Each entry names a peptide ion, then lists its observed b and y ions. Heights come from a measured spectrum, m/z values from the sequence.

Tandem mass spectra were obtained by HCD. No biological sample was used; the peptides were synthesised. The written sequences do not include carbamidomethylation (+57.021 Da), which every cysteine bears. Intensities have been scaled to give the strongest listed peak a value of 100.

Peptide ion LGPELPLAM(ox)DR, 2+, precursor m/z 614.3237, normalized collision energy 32
171.113	1	b2
175.119	6	y1
268.166	2	b3
290.146	1	y2
359.681	6	y6 2+
397.208	15	b4
416.223	4	y7 2+
437.181	1	y3
508.218	4	y4
510.292	5	b5
529.271	15	y9 2+
557.782	2	y10 2+
607.345	1	b6
621.302	4	y5
718.355	100	y6
831.439	15	y7
960.482	6	y8
1057.535	2	y9
1114.556	3	y10

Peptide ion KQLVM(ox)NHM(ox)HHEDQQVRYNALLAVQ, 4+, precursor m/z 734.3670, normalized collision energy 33
147.076	100	y1
246.145	27	y2
257.161	2	b2
317.182	2	y3
370.245	2	b3
469.313	2	b4
576.276	1	b9 2+
644.806	2	b10 2+
709.327	2	b11 2+
735.692	1	y18 3+
736.346	1	b17 3+
766.840	2	b12 2+
774.360	9	b18 3+
798.039	29	b19 3+
835.734	40	b20 3+
867.451	3	b7
873.429	21	b21 3+
897.108	9	b22 3+
1151.545	2	b9
1196.555	4	b19 2+
1253.097	3	b20 2+

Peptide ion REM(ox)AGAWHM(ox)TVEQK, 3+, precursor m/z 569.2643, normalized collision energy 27
147.113	24	y1
275.171	35	y2
404.214	6	y3
444.716	36	y7 2+
478.214	45	b8 2+
503.282	6	y4
537.755	6	y8 2+
551.732	39	b9 2+
561.245	13	b5
602.255	30	b10 2+
604.330	17	y5
632.282	22	b6
651.790	30	b11 2+
716.311	100	b12 2+
751.365	39	y6
780.340	30	b13 2+
818.361	38	b7
888.424	14	y7

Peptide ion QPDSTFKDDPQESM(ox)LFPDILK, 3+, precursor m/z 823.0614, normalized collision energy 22
147.113	19	y1
226.119	12	b2
260.197	17	y2
373.281	10	y3
488.308	5	y4
496.778	10	y8 2+
540.294	23	y9 2+
566.251	7	b10 2+
585.361	73	y5
604.815	4	y10 2+
694.802	5	b12 2+
717.371	66	y12 2+
732.429	68	y6
804.389	6	b7
845.513	44	y7
868.378	6	b15 2+
896.445	11	y15 2+
969.979	12	y16 2+
992.549	17	y8
1020.503	11	y17 2+
1034.443	7	b9
1064.019	6	y18 2+
1079.581	30	y9
1121.533	100	y19 2+
1208.623	16	y10

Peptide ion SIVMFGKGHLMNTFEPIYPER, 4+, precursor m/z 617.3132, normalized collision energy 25
175.119	6	y1
201.123	16	b2
282.642	12	y4 2+
300.192	22	b3
304.162	2	y2
339.184	1	y5 2+
387.711	100	y6 2+
401.212	55	b11 3+
401.214	55	y3
431.232	7	b4
439.227	1	b12 3+
452.232	1	y7 2+
472.909	2	b13 3+
521.932	11	b14 3+
535.794	2	b10 2+
564.278	77	y4
564.946	3	b15 3+
578.301	4	b5
601.315	2	b11 2+
611.310	9	y15 3+
635.322	2	b6
658.336	8	b12 2+
677.362	14	y5
708.860	31	b13 2+
756.043	2	y19 3+
774.414	62	y6
782.394	20	b14 2+
820.439	6	b8
846.915	49	b15 2+
895.442	4	b16 2+
903.457	6	y7
951.984	7	b17 2+
1070.582	1	b10
1133.561	1	y19 2+
1265.616	1	y10

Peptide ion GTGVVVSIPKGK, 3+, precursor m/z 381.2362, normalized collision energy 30
147.113	12	y1
159.076	18	b2
204.134	12	y2
215.145	9	y4 2+
271.687	1	y5 2+
315.166	3	b4
315.203	1	y6 2+
332.229	7	y3
364.737	8	y7 2+
414.271	7	y8 2+
429.282	100	y4
492.316	1	y10 2+
542.366	9	y5
629.398	47	y6
728.466	26	y7
827.535	9	y8

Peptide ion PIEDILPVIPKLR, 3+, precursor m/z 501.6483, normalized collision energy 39
175.119	22	y1
211.144	18	b2
257.179	13	y4 2+
288.203	6	y2
313.721	3	y5 2+
340.187	12	b3
411.782	8	y7 2+
416.298	9	y3
455.214	53	b4
513.351	100	y4
568.298	32	b5
626.435	26	y5
681.382	24	b6
725.503	12	y6
778.435	3	b7
822.556	59	y7
935.640	5	y8

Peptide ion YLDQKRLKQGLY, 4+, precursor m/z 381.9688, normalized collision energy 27
182.081	100	y1
277.155	17	b2
378.565	13	y9 3+
392.182	18	b3
416.907	10	y10 3+
439.266	41	y7 2+
448.598	6	b11 3+
454.602	58	y11 3+
503.314	8	y8 2+
523.311	3	b8 2+
567.343	14	y9 2+
615.851	12	b10 2+
624.857	38	y10 2+